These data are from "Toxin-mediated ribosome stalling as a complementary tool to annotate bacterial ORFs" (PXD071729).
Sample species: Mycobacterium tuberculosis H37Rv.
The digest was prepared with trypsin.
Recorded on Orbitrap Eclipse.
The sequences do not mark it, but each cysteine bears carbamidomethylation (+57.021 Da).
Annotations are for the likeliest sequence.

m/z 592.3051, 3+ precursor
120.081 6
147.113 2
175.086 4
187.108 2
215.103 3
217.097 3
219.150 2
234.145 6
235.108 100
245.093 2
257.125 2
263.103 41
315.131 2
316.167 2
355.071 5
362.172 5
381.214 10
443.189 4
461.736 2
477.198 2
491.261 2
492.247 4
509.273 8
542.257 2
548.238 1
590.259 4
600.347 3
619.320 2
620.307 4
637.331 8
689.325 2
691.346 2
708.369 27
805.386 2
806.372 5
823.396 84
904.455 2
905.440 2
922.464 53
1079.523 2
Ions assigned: none made
Best match: HVGVHGAEAVAAQEMLR
ID confidence: 0.55
Close rivals: VDNKTGELLFFNYSK [0.05]
The fragments do not clearly separate these candidates.
Observed mass: 1773.893 Da
Probable second peptide in the scan: DFVDAQQFSK (2+, m/z 592.78): y1 at 147.113, y2 at 234.145, b2 at 263.103, b3 at 362.172, y3 at 381.214, b4 at 477.198, y4 at 509.273, b5 at 548.238, y5 at 637.331, y6 at 708.369, y7 at 823.396, y8 at 922.464